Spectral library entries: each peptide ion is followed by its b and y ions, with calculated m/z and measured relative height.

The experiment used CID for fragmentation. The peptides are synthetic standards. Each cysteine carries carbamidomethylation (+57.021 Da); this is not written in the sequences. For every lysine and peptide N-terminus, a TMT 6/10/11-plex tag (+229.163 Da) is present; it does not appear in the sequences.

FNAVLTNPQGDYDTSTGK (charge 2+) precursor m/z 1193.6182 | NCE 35
376.28 <0.04> <y1>
377.24 <0.03> <b1>
433.30 <0.06> <y2>
491.28 <0.16> <b2>
534.34 <0.15> <y3>
562.32 <0.31> <b3>
621.38 <0.07> <y4>
661.39 <0.50> <b4>
699.34 <0.02> <y11²⁺>
722.42 <0.46> <y5>
774.47 <0.42> <b5>
837.45 <0.07> <y6>
875.52 <0.32> <b6>
989.56 <0.65> <b7>
1000.51 <0.41> <y7>
1086.61 <0.04> <b8>
1115.54 <0.09> <y8>
1172.56 <0.19> <y9>
1214.67 <0.06> <b9>
1271.69 <0.03> <b10>
1300.62 <0.03> <y10>
1386.72 <0.28> <b11>
1397.67 <1.00> <y11>
1511.72 <0.32> <y12>
1549.78 <0.04> <b12>
1612.77 <0.31> <y13>
1664.81 <0.28> <b13>
1725.85 <0.33> <y14>
1765.86 <0.02> <b14>
1824.92 <0.08> <y15>
1852.89 <0.01> <b15>
1895.95 <0.05> <y16>
1953.94 <0.02> <b16>

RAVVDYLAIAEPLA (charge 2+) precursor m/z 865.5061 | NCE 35
300.19 <0.12> <y3>
386.27 <0.05> <b1>
429.23 <0.02> <y4>
523.81 <0.05> <b7²⁺>
556.38 <0.01> <b3>
559.33 <0.13> <b8²⁺>
613.36 <0.01> <y6>
615.87 <0.24> <b9²⁺>
651.39 <0.18> <b10²⁺>
655.45 <0.02> <b4>
684.39 <0.01> <y7>
715.91 <1.00> <b11²⁺>
764.44 <0.32> <b12²⁺>
770.47 <0.25> <b5>
797.48 <0.02> <y8>
820.98 <0.48> <b13²⁺>
933.54 <0.03> <b6>
960.54 <0.03> <y9>
1046.62 <0.05> <b7>
1117.66 <0.11> <b8>
1230.74 <0.12> <b9>
1273.70 <0.01> <y12>
1301.78 <0.10> <b10>
1344.74 <0.02> <y13>
1430.82 <0.33> <b11>

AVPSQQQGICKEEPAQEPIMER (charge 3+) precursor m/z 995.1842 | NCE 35
301.21 <0.09> <b1>
400.28 <0.20> <b2>
435.20 <0.02> <y3>
487.24 <0.01> <y8²⁺>
497.33 <0.02> <b3>
548.29 <0.01> <y4>
584.36 <0.03> <b4>
645.34 <0.30> <y5>
712.42 <0.04> <b5>
774.38 <0.06> <y6>
828.47 <0.10> <b11²⁺>
840.48 <0.06> <b6>
843.44 <0.05> <y12²⁺>
892.99 <0.22> <b12²⁺>
902.44 <0.05> <y7>
923.46 <0.12> <y13²⁺>
957.51 <0.49> <b13²⁺>
968.54 <0.08> <b7>
973.48 <0.11> <y8>
980.00 <0.04> <y14²⁺>
1008.51 <0.06> <y15²⁺>
1025.56 <0.04> <b8>
1041.56 <0.05> <b15²⁺>
1070.53 <0.43> <y9>
1072.54 <0.10> <y16²⁺>
1105.59 <0.11> <b16²⁺>
1136.57 <0.03> <y17²⁺>
1138.64 <0.06> <b9>
1170.11 <0.33> <b17²⁺>
1199.57 <0.12> <y10>
1200.60 <0.09> <y18²⁺>
1218.63 <0.03> <b18²⁺>
1244.11 <0.05> <y19²⁺>
1275.18 <0.04> <b19²⁺>
1292.64 <1.00> <y20²⁺>
1298.67 <0.02> <b10>
1328.62 <0.05> <y11>
1340.70 <0.03> <b20²⁺>
1342.17 <0.08> <y21²⁺>
1405.22 <0.08> <b21²⁺>
1685.87 <0.01> <y12>
1845.90 <0.02> <y13>

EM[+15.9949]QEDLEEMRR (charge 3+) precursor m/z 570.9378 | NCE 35
296.16 <0.08> <y4²⁺>
417.22 <1.00> <y6²⁺>
474.73 <0.15> <y7²⁺>
768.85 <0.15> <b10²⁺>
878.38 <0.23> <b5>

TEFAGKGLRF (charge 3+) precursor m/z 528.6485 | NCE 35
166.09 <0.05> <y1>
322.19 <0.03> <y2>
331.22 <0.12> <b1>
425.28 <0.07> <y5²⁺>
435.27 <0.03> <y3>
453.79 <0.18> <y6²⁺>
460.26 <0.77> <b2>
489.31 <0.32> <y7²⁺>
492.29 <0.10> <y4>
546.83 <0.47> <b6²⁺>
562.84 <0.90> <y8²⁺>
575.34 <1.00> <b7²⁺>
607.33 <0.35> <b3>
627.36 <0.40> <y9²⁺>
631.88 <0.83> <b8²⁺>
678.37 <0.50> <b4>
709.93 <0.03> <b9²⁺>
735.39 <0.03> <b5>
906.57 <0.03> <y6>
977.61 <0.02> <y7>

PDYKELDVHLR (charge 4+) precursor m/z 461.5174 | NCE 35
175.12 <0.03> <y1>
213.13 <0.15> <y3²⁺>
262.67 <0.30> <y4²⁺>
288.20 <0.13> <y2>
320.18 <0.02> <y5²⁺>
376.72 <0.06> <y6²⁺>
425.26 <0.14> <y3>
441.25 <0.01> <y7²⁺>
442.25 <0.10> <b2>
467.94 <0.03> <y9³⁺>
481.79 <0.17> <b4²⁺>
519.29 <0.03> <b9³⁺>
524.33 <0.05> <y4>
546.31 <0.43> <b5²⁺>
556.98 <0.01> <b10³⁺>
602.85 <0.04> <b6²⁺>
605.31 <0.05> <b3>
639.36 <0.10> <y5>
660.37 <1.00> <b7²⁺>
709.90 <0.08> <b8²⁺>
752.44 <0.02> <y6>

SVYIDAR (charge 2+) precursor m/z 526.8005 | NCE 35
175.12 <0.03> <y1>
246.16 <0.63> <y2>
416.27 <0.02> <b2>
579.33 <0.02> <b3>
692.42 <0.02> <b4>
807.45 <1.00> <b5>
878.48 <0.02> <b6>

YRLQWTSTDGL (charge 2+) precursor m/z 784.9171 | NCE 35
539.31 <0.02> <b6²⁺>
549.33 <0.01> <b2>
582.82 <0.02> <b7²⁺>
633.35 <0.02> <b8²⁺>
662.42 <0.01> <b3>
690.86 <1.00> <b9²⁺>
719.37 <0.09> <b10²⁺>
790.48 <0.02> <b4>
976.56 <0.02> <b5>
1077.60 <0.02> <b6>

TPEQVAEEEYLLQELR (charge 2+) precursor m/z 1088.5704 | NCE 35
331.22 <0.29> <b1>
417.25 <0.06> <y3>
428.27 <0.04> <b2>
545.30 <0.09> <y4>
557.31 <0.32> <b3>
658.39 <0.22> <y5>
685.37 <0.41> <b4>
771.47 <0.21> <y6>
784.44 <0.39> <b5>
855.48 <0.28> <b6>
923.47 <0.09> <y15²⁺>
934.54 <0.53> <y7>
984.52 <0.39> <b7>
1063.58 <0.38> <y8>
1113.56 <0.21> <b8>
1192.62 <0.48> <y9>
1242.61 <0.35> <b9>
1321.66 <0.34> <y10>
1392.70 <0.79> <y11>
1405.67 <0.19> <b10>
1491.77 <0.28> <y12>
1518.75 <0.22> <b11>
1619.83 <0.20> <y13>
1631.84 <0.12> <b12>
1748.87 <0.04> <y14>
1759.90 <0.06> <b13>
1845.92 <1.00> <y15>
1888.94 <0.08> <b14>

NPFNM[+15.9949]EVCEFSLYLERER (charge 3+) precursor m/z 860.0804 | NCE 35
344.21 <0.25> <b1>
606.82 <0.25> <y9²⁺>
800.89 <0.25> <y12²⁺>
1118.01 <1.00> <y17²⁺>
1202.56 <0.50> <b17²⁺>
1212.64 <0.50> <y9>

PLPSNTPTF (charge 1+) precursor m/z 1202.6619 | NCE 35
364.19 <0.02> <y3>
440.31 <0.42> <b2>
537.36 <0.02> <b3>
624.39 <0.10> <b4>
738.43 <0.51> <b5>
763.36 <0.46> <y7>
839.48 <1.00> <b6>
876.45 <0.02> <y8>
936.54 <0.02> <b7>
1037.58 <0.27> <b8>

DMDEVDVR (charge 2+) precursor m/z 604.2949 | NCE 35
175.12 <0.04> <y1>
274.19 <0.69> <y2>
345.20 <0.07> <b1>
389.21 <0.01> <y3>
476.24 <0.03> <b2>
488.28 <0.09> <y4>
591.26 <0.33> <b3>
617.33 <0.23> <y5>
720.31 <0.13> <b4>
732.35 <0.02> <y6>
819.38 <0.06> <b5>
863.39 <0.06> <y7>
934.40 <1.00> <b6>
1033.47 <0.08> <b7>